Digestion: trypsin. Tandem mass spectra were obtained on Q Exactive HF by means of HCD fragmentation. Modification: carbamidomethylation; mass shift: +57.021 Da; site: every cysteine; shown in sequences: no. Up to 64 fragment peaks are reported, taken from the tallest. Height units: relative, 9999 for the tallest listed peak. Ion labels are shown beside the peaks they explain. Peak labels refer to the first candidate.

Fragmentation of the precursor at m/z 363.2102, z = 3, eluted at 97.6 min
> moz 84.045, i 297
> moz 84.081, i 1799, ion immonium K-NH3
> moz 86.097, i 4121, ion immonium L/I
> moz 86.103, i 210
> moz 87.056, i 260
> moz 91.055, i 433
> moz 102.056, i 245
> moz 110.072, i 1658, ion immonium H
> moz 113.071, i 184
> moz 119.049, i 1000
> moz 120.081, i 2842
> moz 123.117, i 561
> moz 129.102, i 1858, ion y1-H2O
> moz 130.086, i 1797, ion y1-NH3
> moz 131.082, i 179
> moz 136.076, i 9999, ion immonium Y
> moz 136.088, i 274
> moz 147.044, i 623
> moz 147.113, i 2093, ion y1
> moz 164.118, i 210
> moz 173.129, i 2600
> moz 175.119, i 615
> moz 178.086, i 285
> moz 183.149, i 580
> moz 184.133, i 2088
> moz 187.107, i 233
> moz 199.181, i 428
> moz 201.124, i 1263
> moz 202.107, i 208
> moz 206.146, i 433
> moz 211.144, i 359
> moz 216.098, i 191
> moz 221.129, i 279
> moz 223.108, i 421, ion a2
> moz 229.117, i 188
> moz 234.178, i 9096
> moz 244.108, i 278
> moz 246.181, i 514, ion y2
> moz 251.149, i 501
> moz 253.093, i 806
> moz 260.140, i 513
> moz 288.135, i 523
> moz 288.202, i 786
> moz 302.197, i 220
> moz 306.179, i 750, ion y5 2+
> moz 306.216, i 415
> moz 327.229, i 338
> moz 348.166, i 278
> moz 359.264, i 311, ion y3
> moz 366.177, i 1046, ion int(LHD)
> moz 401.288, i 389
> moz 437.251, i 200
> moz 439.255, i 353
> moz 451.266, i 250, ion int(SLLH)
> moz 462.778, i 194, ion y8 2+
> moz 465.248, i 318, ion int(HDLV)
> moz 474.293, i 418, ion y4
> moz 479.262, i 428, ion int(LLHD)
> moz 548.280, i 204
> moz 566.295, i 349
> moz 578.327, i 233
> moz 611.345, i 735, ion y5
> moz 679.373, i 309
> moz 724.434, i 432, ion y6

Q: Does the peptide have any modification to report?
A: No, none to report.

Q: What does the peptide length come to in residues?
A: Residue count: 9.

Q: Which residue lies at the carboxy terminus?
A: K, that is, lysine.

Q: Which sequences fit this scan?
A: YSLLHDLVK
Conf.: 99%

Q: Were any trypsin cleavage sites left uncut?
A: None were missed.